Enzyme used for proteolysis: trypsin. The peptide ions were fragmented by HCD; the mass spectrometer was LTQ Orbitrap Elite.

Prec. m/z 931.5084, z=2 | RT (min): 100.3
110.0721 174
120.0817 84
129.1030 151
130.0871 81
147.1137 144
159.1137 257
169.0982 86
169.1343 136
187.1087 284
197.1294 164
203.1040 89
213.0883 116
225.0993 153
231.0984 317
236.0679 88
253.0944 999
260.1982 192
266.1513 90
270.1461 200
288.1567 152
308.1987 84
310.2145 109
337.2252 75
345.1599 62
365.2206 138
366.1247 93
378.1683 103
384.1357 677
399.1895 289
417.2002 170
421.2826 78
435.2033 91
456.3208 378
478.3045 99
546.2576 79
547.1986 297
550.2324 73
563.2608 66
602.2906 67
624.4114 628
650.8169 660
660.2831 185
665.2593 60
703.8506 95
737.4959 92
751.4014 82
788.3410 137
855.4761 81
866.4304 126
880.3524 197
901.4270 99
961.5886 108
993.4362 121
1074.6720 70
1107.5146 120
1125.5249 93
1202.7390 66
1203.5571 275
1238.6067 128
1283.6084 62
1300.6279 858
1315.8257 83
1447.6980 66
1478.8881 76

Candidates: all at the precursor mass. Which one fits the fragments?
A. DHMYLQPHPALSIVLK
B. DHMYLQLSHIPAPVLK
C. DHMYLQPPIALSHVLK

Chosen: B (DHMYLQLSHIPAPVLK). The matched b and y ions number 11 for A, 20 for B and 11 for C.

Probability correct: 0.99
Peak annotations: {"253.0944": "b2", "384.1357": "b3", "624.4114": "y6", "456.3208": "y4", "547.1986": "b4", "260.1982": "y2", "660.2831": "b5", "110.0721": "immonium H", "197.1294": "internal-PV", "225.0993": "a2", "129.1030": "y1-H2O", "147.1137": "y1", "365.2206": "internal-PAPV", "788.3410": "b6", "169.1343": "internal-PV-CO", "1238.6067": "b10", "1107.5146": "b9-H2O", "310.2145": "internal-PVL", "961.5886": "y9", "478.3045": "internal-PAPVL", "901.4270": "b7", "703.8506": "b12(2+)", "366.1247": "b3-H2O", "1125.5249": "b9", "737.4959": "y7", "266.1513": "internal-PAP", "169.0982": "internal-PA", "1315.8257": "y12", "130.0871": "y1-NH3", "1478.8881": "y13", "1074.6720": "y10", "1202.7390": "y11", "563.2608": "b9(2+)"}
Further peaks fit a co-eluting peptide: SVTEFPPLLSQDDC[Carbamidomethyl]QK/2 at m/z 932.45, with b2 187.1087, b3 288.1567, b4 417.2002, y3 435.2033, y4 550.2324, y5 665.2593, y7 880.3524, y8 993.4362, y11 1300.6279, y12 1447.6980